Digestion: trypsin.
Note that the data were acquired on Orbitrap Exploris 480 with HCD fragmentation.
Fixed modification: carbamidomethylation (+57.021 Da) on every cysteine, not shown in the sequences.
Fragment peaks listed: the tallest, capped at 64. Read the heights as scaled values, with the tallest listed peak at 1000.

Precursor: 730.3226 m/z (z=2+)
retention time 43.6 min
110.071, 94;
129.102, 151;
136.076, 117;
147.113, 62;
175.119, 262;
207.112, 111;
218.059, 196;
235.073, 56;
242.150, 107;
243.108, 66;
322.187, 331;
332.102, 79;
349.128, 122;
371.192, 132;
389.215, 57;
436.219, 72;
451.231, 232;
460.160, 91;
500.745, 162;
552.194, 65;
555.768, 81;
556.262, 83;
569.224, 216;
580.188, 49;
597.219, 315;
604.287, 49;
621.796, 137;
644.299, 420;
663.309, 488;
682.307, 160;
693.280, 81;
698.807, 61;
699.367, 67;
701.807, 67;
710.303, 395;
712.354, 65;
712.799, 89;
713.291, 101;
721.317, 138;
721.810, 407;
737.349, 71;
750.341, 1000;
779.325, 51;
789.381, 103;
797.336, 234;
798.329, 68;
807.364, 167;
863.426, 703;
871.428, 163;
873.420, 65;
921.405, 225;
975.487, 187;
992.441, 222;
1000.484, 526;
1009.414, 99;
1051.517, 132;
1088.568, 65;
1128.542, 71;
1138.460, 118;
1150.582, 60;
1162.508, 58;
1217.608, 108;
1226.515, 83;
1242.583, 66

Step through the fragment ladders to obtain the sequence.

Neutral mass 1458.631 Da (precursor m/z 730.3226, 2+).

y series | from C-terminus | start H2O + H+ (19.018):
y1 175.119: +156.101 = R
y2 322.187: +147.068 = F
y3 451.231: +129.044 = E
y5 663.309: +212.078 = tentatively D + P, order unknown
y6 750.341: +87.032 = S
y7 863.426: +113.085 = L/I
y8 1000.484: +137.058 = H
y9 1128.542: +128.058 = Q
y10 1242.583: +114.041 = N
From the last y ion to the whole peptide (MH+): 217.05 = tentatively C(+57.02) + G, order unknown

Beginning at a proton (1.007), read the b ions from the N-terminus:
b2 218.059: +217.052 = tentatively C(+57.02) + G, order unknown
b3 332.102: +114.043 = N
b4 460.160: +128.058 = Q
b5 597.219: +137.059 = H
b6 710.303: +113.084 = L/I
b7 797.336: +87.033 = S
b9 1009.414: +212.078 = tentatively D + P, order unknown
b10 1138.460: +129.046 = E
The gap from the last b ion to the whole peptide (MH+, less water) is 303.17, which corresponds to tentatively F + R, order unknown

That gives <217.052>NQHLS<212.078>EFR; these steps do not settle the rest. I and L are not distinguished.

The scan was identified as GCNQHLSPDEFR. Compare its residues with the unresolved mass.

GC(cam) weighs 217.052, for the gap of 217.052.
PD weighs 212.080, for the gap of 212.078.
The whole peptide comes to 1458.631 Da, against 1458.631 measured.

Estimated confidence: 0.99
Peak assignments:
- y1, 175.119
- y2, 322.187
- y3, 451.231
- y5, 663.309
- y6, 750.341
- y7, 863.426
- y8, 1000.484
- y8²⁺, 500.745
- y9, 1128.542
- y10, 1242.583
- y10²⁺, 621.796
- y11²⁺, 701.807
- b2, 218.059
- b3, 332.102
- b4, 460.160
- b5, 597.219
- b6, 710.303
- b7, 797.336
- b9, 1009.414
- b10, 1138.460
- y9-H2O²⁺, 555.768
- y9-NH3²⁺, 556.262
- b5-NH3, 580.188
- b6-NH3, 693.280
- b7-H2O, 779.325
- a5, 569.224
- a6, 682.307
- precursor-H2O²⁺, 721.317
- precursor-NH3²⁺, 721.810
- int NQ, 243.108
- immonium H, 110.071